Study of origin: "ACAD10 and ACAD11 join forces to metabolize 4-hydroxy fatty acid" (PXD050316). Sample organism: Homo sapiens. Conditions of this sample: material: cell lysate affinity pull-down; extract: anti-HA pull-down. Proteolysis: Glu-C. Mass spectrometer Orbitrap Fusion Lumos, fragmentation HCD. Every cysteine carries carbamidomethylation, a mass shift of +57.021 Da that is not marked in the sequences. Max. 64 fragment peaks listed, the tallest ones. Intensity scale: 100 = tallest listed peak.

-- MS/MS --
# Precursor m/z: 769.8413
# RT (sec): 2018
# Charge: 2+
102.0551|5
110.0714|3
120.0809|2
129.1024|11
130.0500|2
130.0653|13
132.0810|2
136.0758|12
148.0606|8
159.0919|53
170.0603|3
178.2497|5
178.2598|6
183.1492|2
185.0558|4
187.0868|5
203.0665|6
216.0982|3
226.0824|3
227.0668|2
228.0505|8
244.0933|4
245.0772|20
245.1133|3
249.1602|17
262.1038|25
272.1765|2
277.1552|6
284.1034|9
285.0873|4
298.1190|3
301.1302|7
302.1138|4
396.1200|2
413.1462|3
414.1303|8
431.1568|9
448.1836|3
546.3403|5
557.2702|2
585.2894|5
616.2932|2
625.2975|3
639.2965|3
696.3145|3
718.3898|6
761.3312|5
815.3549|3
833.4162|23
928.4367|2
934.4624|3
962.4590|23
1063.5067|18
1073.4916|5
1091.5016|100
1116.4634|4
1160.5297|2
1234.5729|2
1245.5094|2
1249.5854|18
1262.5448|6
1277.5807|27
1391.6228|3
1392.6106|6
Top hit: YIIRGDDEEWNE
Confidence: near certain, 99%
Runners-up: none in contention
Mods: none
Elemental formula: C67H95N17O25
Precursor error: -0.3 ppm
Share of listed intensity explained: 73%
Backbone bonds with an ion: 8 of 11
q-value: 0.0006
Source protein: RNA cytidine acetyltransferase (NAT10, Q9H0A0)
Protein positions: 963-974
Taxon: Homo sapiens
Observed mass: 1537.668 Da
Order not fixed by the main ion series: Y1-I2, I3-R4, G5-D6
Annotated peaks: 102.0551 [imm. E] | 130.0500 [y1-H2O] | 136.0758 [imm. Y] | 148.0606 [y1] | 159.0919 [imm. W] | 244.0933 [y2-H2O] | 245.0772 [y2-NH3] | 249.1602 [a2] | 262.1038 [y2] | 277.1552 [b2] | 301.1302 [internal WN] | 431.1568 [y3-NH3] | 448.1836 [y3] | 546.3403 [b4] | 639.2965 [b10 2+] | 696.3145 [b11 2+] | 718.3898 [b6] | 761.3312 [precursor-NH3 2+] | 833.4162 [b7] | 934.4624 [a8] | 962.4590 [b8] | 1063.5067 [a9] | 1073.4916 [b9-H2O] | 1091.5016 [b9] | 1245.5094 [y10-NH3] | 1249.5854 [a10] | 1277.5807 [b10] | 1391.6228 [b11]